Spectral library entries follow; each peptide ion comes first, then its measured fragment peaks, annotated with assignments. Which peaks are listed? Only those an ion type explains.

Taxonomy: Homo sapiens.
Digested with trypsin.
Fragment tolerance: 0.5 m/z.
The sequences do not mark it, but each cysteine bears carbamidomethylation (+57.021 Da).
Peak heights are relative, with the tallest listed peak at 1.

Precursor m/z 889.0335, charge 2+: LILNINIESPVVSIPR
472.23,0.145 <y4>
550.40,0.385 <b5-NH3>
670.70,0.076 <y6>
750.37,0.063 <y7-NH3>
777.52,0.231 <b7-NH3>
794.57,0.302 <b7>
983.74,0.258 <y9>
1079.62,0.225 <y10-NH3 or a10>
1096.63,0.303 <y10>
1210.83,1.000 <y11>
1288.81,0.089 <b12-NH3>
1323.68,0.216 <y12>
Confidence in the match: 0.99

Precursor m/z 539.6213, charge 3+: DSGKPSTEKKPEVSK
234.33,0.090 <y2>
337.38,0.055 <b7 2+>
401.61,0.221 <b8 2+>
408.64,0.392 <y7 2+>
462.17,0.213 <y4 or b13 3+>
501.54,1.000 <y14 3+>
559.38,0.527 <y5>
615.65,0.149 <y11 2+>
687.79,0.305 <y6>
802.52,0.107 <b8>
815.72,0.104 <y7>
Confidence in the match: 0.99

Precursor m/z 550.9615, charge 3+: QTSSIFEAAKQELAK
387.22,0.073 <b4-NH3>
429.99,0.230 <y8 2+>
474.65,0.115 <y13 3+>
532.45,0.226 <b10 2+>
545.04,0.150 <precursor-H2O 3+>
568.01,1.000 <y10 2+>
624.58,0.326 <y11 2+>
646.31,0.085 <b6-H2O>
652.06,0.086 <b12-H2O 2+>
668.09,0.225 <y12 2+>
711.63,0.601 <y13 2+>
716.56,0.091 <y6>
775.43,0.118 <b7-H2O>
776.55,0.063 <b7-H2O isotope>
846.48,0.067 <b8-H2O>
917.48,0.116 <b9-H2O>
Confidence in the match: 0.99